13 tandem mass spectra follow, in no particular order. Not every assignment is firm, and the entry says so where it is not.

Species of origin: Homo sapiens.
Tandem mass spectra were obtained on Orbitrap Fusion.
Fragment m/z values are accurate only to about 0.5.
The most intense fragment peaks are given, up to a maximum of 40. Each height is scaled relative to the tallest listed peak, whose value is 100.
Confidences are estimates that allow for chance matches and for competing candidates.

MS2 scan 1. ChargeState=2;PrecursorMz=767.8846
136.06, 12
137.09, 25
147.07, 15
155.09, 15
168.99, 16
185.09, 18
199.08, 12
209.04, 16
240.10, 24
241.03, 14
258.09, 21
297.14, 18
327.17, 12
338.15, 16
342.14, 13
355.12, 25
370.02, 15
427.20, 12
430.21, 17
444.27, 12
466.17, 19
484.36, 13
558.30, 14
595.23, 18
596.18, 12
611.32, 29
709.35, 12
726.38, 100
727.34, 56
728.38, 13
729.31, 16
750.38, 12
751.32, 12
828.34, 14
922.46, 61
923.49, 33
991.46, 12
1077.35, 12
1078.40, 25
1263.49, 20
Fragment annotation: 726.38 y6, 922.46 y8, 727.34 y6 13C, 923.49 y8 13C, 611.32 y5-H2O, 137.09 y1-H2O, 466.17 b4-H2O, 595.23 b5-H2O, 430.21 y3, 338.15 b3-H2O, 209.04 b2-H2O, 155.09 y1, 558.30 y4, 199.08 a2, 709.35 y6-NH3
Putative peptide: EPEQEPVPAQFQK(+8.01) - 99%
Calculated monoisotopic mass: 1533.7555 Da

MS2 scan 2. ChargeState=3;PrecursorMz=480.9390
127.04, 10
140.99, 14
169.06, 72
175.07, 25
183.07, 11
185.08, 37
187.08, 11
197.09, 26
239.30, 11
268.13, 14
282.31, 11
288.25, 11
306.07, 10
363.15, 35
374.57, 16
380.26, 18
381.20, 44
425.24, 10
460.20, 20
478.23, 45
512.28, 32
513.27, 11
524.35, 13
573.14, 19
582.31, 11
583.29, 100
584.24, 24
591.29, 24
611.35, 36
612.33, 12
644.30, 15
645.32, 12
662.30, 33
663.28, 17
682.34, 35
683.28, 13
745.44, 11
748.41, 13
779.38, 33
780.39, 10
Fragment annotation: 583.29 y5, 169.06 b2, 478.23 b5, 381.20 y3, 185.08 y1, 682.34 y6, 363.15 y3-H2O, 662.30 b7, 779.38 y7, 512.28 y4, 584.24 y5 13C, 591.29 b6, 460.20 b5-H2O, 380.26 b8++, 663.28 b7 13C, 644.30 b7-H2O, 140.99 a2, 683.28 y6 13C, 513.27 y4 13C, 306.07 b3, 780.39 y7 13C
Putative peptide: PAHTALAPVAMPVR(+10.01) - 99%
Calculated monoisotopic mass: 1439.7947 Da

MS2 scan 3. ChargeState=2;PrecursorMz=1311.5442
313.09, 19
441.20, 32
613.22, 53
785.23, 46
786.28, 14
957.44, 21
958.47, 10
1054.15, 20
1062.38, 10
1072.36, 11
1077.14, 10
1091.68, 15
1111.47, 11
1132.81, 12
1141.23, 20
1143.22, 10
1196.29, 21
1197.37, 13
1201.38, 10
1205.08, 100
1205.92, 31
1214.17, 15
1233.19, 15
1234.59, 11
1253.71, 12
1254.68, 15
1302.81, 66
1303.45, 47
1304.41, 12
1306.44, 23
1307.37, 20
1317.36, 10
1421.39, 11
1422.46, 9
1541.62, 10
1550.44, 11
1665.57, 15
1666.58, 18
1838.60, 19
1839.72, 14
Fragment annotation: 1302.81 precursor-H2O++, 613.22 y7, 1303.45 precursor-NH3++, 785.23 y9, 441.20 y5, 1306.44 b11, 957.44 y11, 1307.37 b11 13C, 1054.15 y20++, 313.09 y3, 1666.58 b14 13C, 1665.57 b14, 786.28 y9 13C, 1111.47 y21++, 1072.36 y12, 1550.44 b13, 1421.39 b12, 1234.59 b24++, 1201.38 y13, 1062.38 b9, 958.47 y11 13C, 1422.46 b12 13C
Putative peptide: SALEDK(+8.01)ER(+10.01)DEDDEDGDGDGDGATGK(+8.01) - 99%
Calculated monoisotopic mass: 2621.0695 Da

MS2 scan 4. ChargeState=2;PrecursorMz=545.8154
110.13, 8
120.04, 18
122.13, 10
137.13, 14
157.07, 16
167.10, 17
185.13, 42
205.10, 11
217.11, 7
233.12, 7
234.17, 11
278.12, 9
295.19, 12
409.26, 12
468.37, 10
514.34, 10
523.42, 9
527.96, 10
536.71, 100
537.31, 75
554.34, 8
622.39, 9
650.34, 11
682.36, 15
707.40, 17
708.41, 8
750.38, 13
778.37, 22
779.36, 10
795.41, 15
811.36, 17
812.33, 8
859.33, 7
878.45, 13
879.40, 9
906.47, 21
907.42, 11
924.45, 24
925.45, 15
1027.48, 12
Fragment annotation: 536.71 precursor-H2O++, 185.13 y1, 924.45 y8, 778.37 b7, 906.47 b8, 707.40 b6, 811.36 y7, 167.10 y1-H2O, 682.36 y6, 925.45 y8 13C, 750.38 a7, 878.45 a8, 409.26 b3, 295.19 y2-H2O, 650.34 b5, 779.36 b7 13C, 622.39 a5, 278.12 y5++, 708.41 b6 13C, 812.33 y7 13C, 554.34 y5
Putative peptide: R(+10.01)LEQLGAQR(+10.01) - 99%
Calculated monoisotopic mass: 1089.6158 Da

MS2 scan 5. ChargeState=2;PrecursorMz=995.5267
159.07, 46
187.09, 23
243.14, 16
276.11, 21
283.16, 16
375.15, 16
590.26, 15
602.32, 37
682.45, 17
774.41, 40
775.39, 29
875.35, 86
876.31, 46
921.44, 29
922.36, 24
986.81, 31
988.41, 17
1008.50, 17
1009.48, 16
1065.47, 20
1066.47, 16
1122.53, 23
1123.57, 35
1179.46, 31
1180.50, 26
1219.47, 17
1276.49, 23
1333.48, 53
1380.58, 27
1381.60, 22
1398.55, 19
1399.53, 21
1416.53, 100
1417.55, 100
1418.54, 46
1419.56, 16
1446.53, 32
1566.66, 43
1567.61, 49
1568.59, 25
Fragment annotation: nothing assigned
Putative peptide: no peptide assigned

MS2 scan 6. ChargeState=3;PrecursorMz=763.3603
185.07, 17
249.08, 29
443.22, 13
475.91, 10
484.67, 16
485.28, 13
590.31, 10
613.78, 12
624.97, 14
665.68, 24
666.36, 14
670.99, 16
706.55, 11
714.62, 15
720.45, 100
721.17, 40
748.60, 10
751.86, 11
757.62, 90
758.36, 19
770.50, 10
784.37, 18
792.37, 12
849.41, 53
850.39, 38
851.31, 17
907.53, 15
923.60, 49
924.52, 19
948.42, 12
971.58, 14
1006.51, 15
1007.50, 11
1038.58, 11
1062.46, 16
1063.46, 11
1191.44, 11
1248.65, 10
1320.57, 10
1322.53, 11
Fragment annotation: 720.45 b11++, 757.62 precursor-H2O+++, 849.41 y7, 923.60 y15++, 721.17 y5, 249.08 a2, 784.37 b13++, 185.07 y1, 670.99 b10++, 1062.46 y9, 484.67 b7++, 1006.51 y16++, 443.22 b3, 948.42 y8, 792.37 y6, 613.78 b9++, 1191.44 y10, 1063.46 y9 13C, 1322.53 b10-H2O, 1320.57 y11, 590.31 y4
Putative peptide: EFR(+10.01)PFR(+10.01)DEENVGAMNQYR(+10.01) - 99%
Calculated monoisotopic mass: 2287.0583 Da

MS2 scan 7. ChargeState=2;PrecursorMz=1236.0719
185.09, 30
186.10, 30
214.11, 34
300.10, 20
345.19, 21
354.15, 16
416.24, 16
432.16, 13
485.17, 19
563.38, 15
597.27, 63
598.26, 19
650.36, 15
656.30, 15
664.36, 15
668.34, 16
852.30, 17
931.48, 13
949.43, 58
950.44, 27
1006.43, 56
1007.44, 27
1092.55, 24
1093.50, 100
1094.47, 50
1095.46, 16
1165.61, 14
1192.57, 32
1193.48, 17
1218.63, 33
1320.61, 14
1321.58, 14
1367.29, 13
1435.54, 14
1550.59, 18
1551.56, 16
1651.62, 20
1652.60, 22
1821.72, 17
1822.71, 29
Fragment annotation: 1093.50 y11, 597.27 y5, 949.43 y9, 1006.43 y10, 1094.47 y11 13C, 214.11 b2, 1192.57 y12, 185.09 y1, 950.44 y9 13C, 1007.44 y10 13C, 1652.60 y16 13C, 345.19 b3, 300.10 y2, 1651.62 y16, 485.17 b5-H2O, 598.26 y5 13C, 1550.59 y15, 1193.48 y12 13C, 852.30 y8, 1821.72 y18, 668.34 y6, 1551.56 y15 13C, 650.36 b6, 1320.61 y13, 1321.58 y13 13C, 1435.54 y14, 432.16 b4, 931.48 y9-H2O
Putative peptide: NVMSAFGLTDDQVSGPPSAPAEDR(+10.01) - 99%
Calculated monoisotopic mass: 2470.1310 Da

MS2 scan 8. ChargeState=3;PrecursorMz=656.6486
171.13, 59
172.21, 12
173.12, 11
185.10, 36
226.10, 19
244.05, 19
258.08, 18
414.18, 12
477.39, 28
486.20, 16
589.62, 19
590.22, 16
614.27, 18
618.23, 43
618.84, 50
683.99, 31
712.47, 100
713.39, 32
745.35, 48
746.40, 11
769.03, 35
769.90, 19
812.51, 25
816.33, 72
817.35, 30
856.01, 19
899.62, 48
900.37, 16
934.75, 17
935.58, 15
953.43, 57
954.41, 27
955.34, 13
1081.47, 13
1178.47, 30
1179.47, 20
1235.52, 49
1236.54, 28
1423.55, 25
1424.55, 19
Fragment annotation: 712.47 y13++, 816.33 y7, 171.13 b2, 953.43 y8, 1235.52 y11, 899.62 y17++, 745.35 y6, 618.23 y11++, 185.10 y1, 769.03 y14++, 683.99 y12++, 817.35 y7 13C, 1178.47 y10, 1236.54 y11 13C, 477.39 y8++, 954.41 y8 13C, 812.51 y15++, 1423.55 y13, 1179.47 y10 13C, 856.01 y16++, 1424.55 y13 13C, 589.62 y10++, 244.05 y4++, 258.08 b3, 614.27 y5, 934.75 y18++, 486.20 y4, 1081.47 y9, 414.18 b5-H2O, 746.40 y6 13C
Putative peptide: VASSSLGMGPQHAMQTAER(+10.01) - 99%
Calculated monoisotopic mass: 1966.9228 Da

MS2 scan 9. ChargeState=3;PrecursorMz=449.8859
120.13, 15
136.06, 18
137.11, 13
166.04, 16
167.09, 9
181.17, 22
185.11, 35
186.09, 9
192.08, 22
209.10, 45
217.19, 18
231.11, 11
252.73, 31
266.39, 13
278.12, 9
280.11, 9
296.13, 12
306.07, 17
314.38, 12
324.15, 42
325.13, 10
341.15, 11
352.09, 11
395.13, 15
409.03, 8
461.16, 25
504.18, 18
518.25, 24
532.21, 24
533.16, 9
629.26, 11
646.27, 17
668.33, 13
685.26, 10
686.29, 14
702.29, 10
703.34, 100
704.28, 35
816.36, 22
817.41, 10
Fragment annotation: 703.34 y6, 209.10 b2, 324.15 y5++, 185.11 y1, 704.28 y6 13C, 461.16 y3, 532.21 b5, 518.25 y4, 816.36 y7, 181.17 a2, 504.18 a5, 646.27 y5, 395.13 b4, 120.13 imm F, 686.29 y6-NH3, 296.13 y2-H2O, 231.11 y3++, 352.09 y6++ or b7++, 629.26 y5-NH3, 702.29 b7, 817.41 y7 13C, 533.16 b5 13C, 280.11 b3, 409.03 y7++
Putative peptide: AHADHIGQGFER(+10.01) - 99%
Calculated monoisotopic mass: 1346.6355 Da

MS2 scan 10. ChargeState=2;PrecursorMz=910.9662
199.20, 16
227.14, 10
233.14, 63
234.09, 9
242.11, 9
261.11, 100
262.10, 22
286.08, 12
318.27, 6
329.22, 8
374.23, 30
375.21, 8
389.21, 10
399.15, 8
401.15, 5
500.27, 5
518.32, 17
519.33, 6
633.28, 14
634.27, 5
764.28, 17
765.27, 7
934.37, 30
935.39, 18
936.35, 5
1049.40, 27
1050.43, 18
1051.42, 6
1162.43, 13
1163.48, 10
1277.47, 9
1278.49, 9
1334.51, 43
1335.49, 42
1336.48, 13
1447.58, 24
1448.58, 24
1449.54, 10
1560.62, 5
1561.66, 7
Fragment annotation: 261.11 b2, 233.14 a2, 1334.51 y12, 1335.49 y12 13C, 934.37 y8, 374.23 b3, 1049.40 y9, 1448.58 y13 13C, 1447.58 y13, 1050.43 y9 13C, 935.39 y8 13C, 518.32 y4, 764.28 y6, 633.28 y5, 1162.43 y10, 1163.48 y10 13C, 389.21 y3, 242.11 y2, 1277.47 y11, 1278.49 y11 13C, 375.21 b3 13C, 765.27 y6 13C, 1561.66 b14-H2O, 519.33 y4 13C, 634.27 y5 13C, 1560.62 y14, 500.27 y4-H2O
Putative peptide: FLILGDIDGLMDEFSK(+8.01) - 99%
Calculated monoisotopic mass: 1819.9157 Da

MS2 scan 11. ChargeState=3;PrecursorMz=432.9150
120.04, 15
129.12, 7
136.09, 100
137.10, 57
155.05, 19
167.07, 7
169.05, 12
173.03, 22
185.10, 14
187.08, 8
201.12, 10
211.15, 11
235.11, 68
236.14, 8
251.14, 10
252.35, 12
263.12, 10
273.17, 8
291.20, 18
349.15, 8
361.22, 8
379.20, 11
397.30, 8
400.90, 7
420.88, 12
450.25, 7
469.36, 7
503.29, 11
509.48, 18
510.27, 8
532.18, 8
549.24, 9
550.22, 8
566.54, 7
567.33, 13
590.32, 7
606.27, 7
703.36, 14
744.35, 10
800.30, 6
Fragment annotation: 136.09 imm Y, 235.11 a2, 155.05 y1, 291.20 y2, 703.36 y6, 567.33 y10++, 420.88 y7++, 252.35 y4++, 503.29 y4, 263.12 b2, 273.17 y2-H2O, 590.32 y5, 469.36 y8++
Putative peptide: YVPPHLSPDK(+8.01)K(+8.01) - 99%
Calculated monoisotopic mass: 1295.7209 Da

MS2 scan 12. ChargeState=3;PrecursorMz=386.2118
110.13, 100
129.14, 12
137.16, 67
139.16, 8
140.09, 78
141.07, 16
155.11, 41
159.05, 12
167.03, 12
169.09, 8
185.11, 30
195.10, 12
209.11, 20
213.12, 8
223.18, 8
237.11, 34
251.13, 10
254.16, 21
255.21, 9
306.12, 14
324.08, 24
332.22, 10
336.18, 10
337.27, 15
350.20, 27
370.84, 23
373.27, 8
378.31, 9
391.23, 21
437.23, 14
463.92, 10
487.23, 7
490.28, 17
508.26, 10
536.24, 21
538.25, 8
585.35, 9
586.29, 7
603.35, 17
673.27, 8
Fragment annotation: 110.13 imm H, 137.16 y1-H2O, 155.11 y1, 237.11 y2-NH3, 370.84 y6++, 391.23 y3, 254.16 y2, 603.35 y5, 490.28 y4, 463.92 y8++, 373.27 y3-H2O, 213.12 b2-H2O
Putative peptide: ETGEHLVHVK(+8.01) - 99%
Calculated monoisotopic mass: 1155.6128 Da

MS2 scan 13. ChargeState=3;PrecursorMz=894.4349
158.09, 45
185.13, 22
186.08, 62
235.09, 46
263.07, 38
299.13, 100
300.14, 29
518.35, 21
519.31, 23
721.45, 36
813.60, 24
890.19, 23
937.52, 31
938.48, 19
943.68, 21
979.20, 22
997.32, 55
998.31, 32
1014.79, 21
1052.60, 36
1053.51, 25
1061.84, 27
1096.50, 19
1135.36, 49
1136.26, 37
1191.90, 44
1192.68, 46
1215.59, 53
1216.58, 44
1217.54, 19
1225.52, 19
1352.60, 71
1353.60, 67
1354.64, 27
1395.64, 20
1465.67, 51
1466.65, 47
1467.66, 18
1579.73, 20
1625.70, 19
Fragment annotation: nothing assigned
Putative peptide: no confident match